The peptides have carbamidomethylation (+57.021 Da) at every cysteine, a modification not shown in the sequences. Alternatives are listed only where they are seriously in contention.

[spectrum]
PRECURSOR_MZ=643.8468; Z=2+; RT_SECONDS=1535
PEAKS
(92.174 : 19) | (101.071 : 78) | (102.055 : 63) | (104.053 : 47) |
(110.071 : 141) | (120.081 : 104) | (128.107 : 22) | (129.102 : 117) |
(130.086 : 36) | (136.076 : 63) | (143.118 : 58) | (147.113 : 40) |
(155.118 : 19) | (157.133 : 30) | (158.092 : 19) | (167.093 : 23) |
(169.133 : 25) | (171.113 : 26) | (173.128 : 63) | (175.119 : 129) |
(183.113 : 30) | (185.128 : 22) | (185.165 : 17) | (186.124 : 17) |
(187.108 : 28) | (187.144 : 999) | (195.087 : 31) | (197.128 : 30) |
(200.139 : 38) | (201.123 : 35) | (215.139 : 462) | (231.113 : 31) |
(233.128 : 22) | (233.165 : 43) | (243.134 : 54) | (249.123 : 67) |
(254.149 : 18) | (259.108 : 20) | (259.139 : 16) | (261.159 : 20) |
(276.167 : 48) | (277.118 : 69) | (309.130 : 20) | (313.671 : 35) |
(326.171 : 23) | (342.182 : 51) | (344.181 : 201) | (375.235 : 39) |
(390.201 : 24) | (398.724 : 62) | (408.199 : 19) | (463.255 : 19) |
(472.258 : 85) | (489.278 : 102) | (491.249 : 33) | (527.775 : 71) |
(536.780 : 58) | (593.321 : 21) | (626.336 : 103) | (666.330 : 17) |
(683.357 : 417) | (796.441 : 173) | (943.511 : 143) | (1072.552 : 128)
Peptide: TLEFLGHNVTR
Reliability: secure, 99%
Mods: none | Calculated monoisotopic mass: 1285.6779 Da | Share of listed intensity explained: 86% | Measured neutral mass: 1285.679 Da
Explained peaks:
175.119	y1
276.167	y2
375.235	y3
489.278	y4
626.336	y5
313.671	y5^2+
683.357	y6
342.182	y6^2+
796.441	y7
398.724	y7^2+
943.511	y8
472.258	y8^2+
1072.552	y9
536.780	y9^2+
593.321	y10^2+
215.139	b2
344.181	b3
491.249	b4
158.092	y1-17
259.139	y2-17
666.330	y6-17
463.255	y8-18^2+
527.775	y9-18^2+
197.128	b2-18
326.171	b3-18
187.144	a2
143.118	internal LG-28
167.093	internal GH-28
171.113	internal LG
173.128	internal VT-28
183.113	internal VT-18
195.087	internal GH
201.123	internal VT
233.165	internal FL-28
243.134	internal LE
249.123	internal EF-28
259.108	internal EF-18
261.159	internal FL
277.118	internal EF
309.130	internal GHN
390.201	internal LEF
408.199	internal GHNV
102.055	immonium E
110.071	immonium H
120.081	immonium F

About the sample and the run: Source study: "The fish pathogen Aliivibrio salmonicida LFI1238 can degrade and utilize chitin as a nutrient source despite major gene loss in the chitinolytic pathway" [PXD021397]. The origin of the sample is Aliivibrio salmonicida LFI1238. Sample details: strain: LFI1238; medium: minimal medium with 1% beta-chitin as sole carbon source; time: mid-exponential phase. Cleavage enzyme: trypsin. MS instrument: Q Exactive | fragmentation: HCD.